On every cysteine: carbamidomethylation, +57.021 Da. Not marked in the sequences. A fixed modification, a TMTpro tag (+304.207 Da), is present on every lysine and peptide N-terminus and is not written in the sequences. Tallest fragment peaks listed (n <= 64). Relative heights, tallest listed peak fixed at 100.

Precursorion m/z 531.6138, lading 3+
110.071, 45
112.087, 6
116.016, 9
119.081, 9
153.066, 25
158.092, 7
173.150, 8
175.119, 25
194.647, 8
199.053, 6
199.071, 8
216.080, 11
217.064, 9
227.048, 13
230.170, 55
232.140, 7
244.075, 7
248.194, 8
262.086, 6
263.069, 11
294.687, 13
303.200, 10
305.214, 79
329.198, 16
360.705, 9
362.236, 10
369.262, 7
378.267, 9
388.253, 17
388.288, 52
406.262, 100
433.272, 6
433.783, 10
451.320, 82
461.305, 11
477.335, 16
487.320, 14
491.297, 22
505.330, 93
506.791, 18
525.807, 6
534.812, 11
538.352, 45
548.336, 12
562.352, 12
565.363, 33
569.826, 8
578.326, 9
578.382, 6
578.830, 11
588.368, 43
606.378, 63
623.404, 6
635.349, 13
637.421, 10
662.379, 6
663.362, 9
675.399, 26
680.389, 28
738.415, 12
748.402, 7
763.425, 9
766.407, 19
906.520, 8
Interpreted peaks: 451.320 = y1; 565.363 = y2; 680.389 = y3; 406.262 = b1; 505.330 = b2; 606.378 = b3; 766.407 = b4; 548.336 = y2-17; 662.379 = y3-18; 663.362 = y3-17; 763.425 = y4-64; 487.320 = b2-18; 588.368 = b3-18; 748.402 = b4-18; 378.267 = a1; 477.335 = a2; 578.382 = a3; 738.415 = a4; 244.075 = internal TC-18; 262.086 = internal TC; 263.069 = internal M(+15.99)D; 305.214 = tag ion
Putative peptide: TVTCM(+15.99)DNK
Match probability: 0.99
Alternatives: n/a
Monoisotopic mass: 1591.8195 Da; Error: +0.0 ppm; Matched intensity: 52%; Bonds covered: 7 of 7; Source protein: Sushi repeat-containing protein SRPX (SRPX, P78539); Position in protein: 158-165; Taxon: Homo sapiens; Observed mass: 1591.820 Da; Stretches of unproven order: none

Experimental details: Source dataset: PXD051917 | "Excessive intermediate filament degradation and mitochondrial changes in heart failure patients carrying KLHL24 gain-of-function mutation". Sample source (organism): Homo sapiens. Enzyme used for proteolysis: trypsin. Fragment spectra were generated by HCD and measured on Orbitrap Exploris 480.